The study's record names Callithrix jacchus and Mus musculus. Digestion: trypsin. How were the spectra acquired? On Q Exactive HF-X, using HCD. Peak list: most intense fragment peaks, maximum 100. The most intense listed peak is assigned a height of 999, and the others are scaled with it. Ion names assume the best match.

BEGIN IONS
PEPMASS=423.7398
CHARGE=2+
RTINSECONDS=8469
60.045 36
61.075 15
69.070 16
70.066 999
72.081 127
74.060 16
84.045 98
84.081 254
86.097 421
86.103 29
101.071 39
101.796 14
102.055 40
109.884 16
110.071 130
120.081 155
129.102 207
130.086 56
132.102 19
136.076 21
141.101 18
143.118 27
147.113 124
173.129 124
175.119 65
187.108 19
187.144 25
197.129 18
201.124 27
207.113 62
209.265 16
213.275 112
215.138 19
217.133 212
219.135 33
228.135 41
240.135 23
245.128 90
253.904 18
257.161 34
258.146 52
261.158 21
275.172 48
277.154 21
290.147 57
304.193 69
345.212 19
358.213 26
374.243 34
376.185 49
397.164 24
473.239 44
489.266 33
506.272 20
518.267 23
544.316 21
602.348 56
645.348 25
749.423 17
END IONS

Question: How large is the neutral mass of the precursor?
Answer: 845.465 Da; that is (m/z − 1.00728) times 2.

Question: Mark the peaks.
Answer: y1+ +K at 147.113 | y2+ +Q at 275.172 | y3+ +V at 374.243 | y4+ +D at 489.266 | y5+ +L at 602.348 | y6+ +F at 749.423 | b2+ +PF at 245.128 | b3+ +L at 358.213 | b4+ +D at 473.239 | y1-H2O+ at 129.102 | y1-NH3+ at 130.086 | y2-H2O+ at 257.161 | y2-NH3+ at 258.146 | a2+ at 217.133 | internal VQ at 228.135 | internal FL at 261.158 | internal FLD at 376.185 | immonium P at 70.066 | immonium V at 72.081 | immonium Q-NH3 at 84.045 | immonium K-NH3 at 84.081 | immonium L/I at 86.097 | immonium Q at 101.071 | immonium F at 120.081

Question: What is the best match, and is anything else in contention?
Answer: PFLDVQK (prob. 99%)

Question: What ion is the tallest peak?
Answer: m/z 70.066 corresponds to immonium P, i.e. the immonium ion of proline.

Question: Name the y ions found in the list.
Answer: y1, y2, y3, y4, y5 and y6.

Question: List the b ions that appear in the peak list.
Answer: b2, b3 and b4.

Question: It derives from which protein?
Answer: NADH dehydrogenase [ubiquinone] iron-sulfur protein 5 (NDUFS5, F7B8U9, Callithrix jacchus), residues 2 to 8; the same sequence is also encoded elsewhere (other genes: 1).